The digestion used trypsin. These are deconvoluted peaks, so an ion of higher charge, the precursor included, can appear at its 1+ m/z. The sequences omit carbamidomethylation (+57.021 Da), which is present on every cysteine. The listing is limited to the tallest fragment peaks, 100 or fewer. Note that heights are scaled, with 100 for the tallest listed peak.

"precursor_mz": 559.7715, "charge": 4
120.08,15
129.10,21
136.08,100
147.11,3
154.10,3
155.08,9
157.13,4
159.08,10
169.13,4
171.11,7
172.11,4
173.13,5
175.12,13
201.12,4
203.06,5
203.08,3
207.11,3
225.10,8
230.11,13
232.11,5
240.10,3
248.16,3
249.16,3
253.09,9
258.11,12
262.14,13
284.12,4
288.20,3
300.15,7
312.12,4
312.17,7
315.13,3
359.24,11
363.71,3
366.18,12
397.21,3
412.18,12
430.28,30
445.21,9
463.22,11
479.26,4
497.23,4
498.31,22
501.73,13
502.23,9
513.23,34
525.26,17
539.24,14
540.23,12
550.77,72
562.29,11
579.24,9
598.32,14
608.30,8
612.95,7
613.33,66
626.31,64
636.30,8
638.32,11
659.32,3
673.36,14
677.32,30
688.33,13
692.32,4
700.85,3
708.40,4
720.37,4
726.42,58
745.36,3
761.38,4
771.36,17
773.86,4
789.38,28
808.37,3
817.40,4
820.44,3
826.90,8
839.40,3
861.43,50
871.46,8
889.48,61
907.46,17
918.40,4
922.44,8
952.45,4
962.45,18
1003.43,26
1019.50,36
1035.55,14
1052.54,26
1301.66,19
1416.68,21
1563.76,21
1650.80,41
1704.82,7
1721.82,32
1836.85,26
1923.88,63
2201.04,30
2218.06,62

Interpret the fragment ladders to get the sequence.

For the precursor at m/z 559.7715 in charge state 4+, the neutral mass is 2235.057 Da.

y ions, from the C-terminus, starting at water plus a proton (19.018):
y1 175.12: +156.10 = R
y2 288.20: +113.08 = L/I
y3 359.24: +71.04 = A
y4 430.28: +71.04 = A
y6 673.36: +243.08 = possibly D + Q, or E + N
y7 820.44: +147.08 = F
y8 907.46: +87.02 = S
y9 1035.55: +128.09 = K
y11 1301.66: +266.11 = possibly E + H
y12 1416.68: +115.02 = D
y13 1563.76: +147.08 = F
y14 1650.80: +87.04 = S
y15 1721.82: +71.02 = A
y16 1836.85: +115.03 = D
y17 1923.88: +87.03 = S
The last y ion falls 312.18 short of MH+, which corresponds to possibly R + R

That gives {312.18}SDASFD{266.11}KSF{243.08}AALR; these steps do not settle the rest. Read L as L or I.

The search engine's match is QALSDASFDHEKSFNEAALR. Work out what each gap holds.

312.18 Da is QAL, whose residues add up to 312.180.
266.11 Da is HE, whose residues add up to 266.102.
243.08 Da is NE, whose residues add up to 243.086.
The whole peptide comes to 2235.056 Da, against 2235.057 measured.

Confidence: near certain
Peak identities:
1923.88 → y17
861.43 → y15 2+
1650.80 → y14
1721.82 → y15
430.28 → y4
1836.85 → y16
1416.68 → y12
1563.76 → y13
1301.66 → y11
962.45 → y17 2+
907.46 → y8
120.08 → imm F
673.36 → y6
1035.55 → y9
175.12 → y1
359.24 → y3
612.95 → y16 3+
1704.82 → y15-NH3
497.23 → b5-H2O
773.86 → y13-NH3 2+
172.11 → a2
918.40 → b9-NH3
315.13 → int NEA
820.44 → y7
288.20 → y2